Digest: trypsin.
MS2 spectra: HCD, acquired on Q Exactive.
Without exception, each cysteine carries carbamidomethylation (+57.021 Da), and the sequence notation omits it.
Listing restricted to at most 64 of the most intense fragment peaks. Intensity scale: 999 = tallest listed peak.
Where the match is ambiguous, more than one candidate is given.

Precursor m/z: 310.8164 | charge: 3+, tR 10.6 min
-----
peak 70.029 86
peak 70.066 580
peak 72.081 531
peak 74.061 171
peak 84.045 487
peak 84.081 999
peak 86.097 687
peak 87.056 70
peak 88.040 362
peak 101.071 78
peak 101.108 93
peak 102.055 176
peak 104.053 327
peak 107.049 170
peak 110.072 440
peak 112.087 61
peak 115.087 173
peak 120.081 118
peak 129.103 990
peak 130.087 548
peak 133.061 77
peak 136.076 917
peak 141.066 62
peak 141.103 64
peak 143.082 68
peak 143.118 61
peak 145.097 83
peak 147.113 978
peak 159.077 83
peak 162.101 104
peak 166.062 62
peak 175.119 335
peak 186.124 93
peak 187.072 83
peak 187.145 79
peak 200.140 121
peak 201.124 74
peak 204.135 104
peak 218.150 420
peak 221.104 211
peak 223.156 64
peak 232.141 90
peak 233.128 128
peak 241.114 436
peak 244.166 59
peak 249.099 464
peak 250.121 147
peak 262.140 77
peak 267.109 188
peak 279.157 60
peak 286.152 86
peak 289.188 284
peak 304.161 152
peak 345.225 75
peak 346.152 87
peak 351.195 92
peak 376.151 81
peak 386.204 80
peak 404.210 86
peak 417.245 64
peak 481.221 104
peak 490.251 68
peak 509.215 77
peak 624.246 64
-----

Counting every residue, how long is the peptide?
Peptide length = 8 residues.

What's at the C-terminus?
K (lysine).

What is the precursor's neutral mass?
929.427 Da, found by subtracting 1.00728 from the m/z and multiplying the difference by 3.

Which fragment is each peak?
Imm-P 70.066
y1(2+) 74.061
Imm-E-H2O 84.045
Imm-K-NH3 84.081
Imm-D 88.040
Imm-K 101.108
a1 102.055
Imm-H 110.072
y1-H2O 129.103
y1-NH3 130.087
Imm-Y 136.076
y3(2+) 145.097
y1 147.113
y2-H2O 200.140
y2-NH3 201.124
y2 218.150
b2-H2O 249.099
b2 267.109
y3 289.188
b3-H2O 346.152
PYD internal 376.151
y4-H2O 386.204
b4-H2O 509.215
b5-H2O 624.246

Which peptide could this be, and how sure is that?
{"EHPYDAAK": "almost certain, 99%"}

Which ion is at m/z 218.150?
m/z 218.150 = y2; the last 2 residues (AK), charge 1+.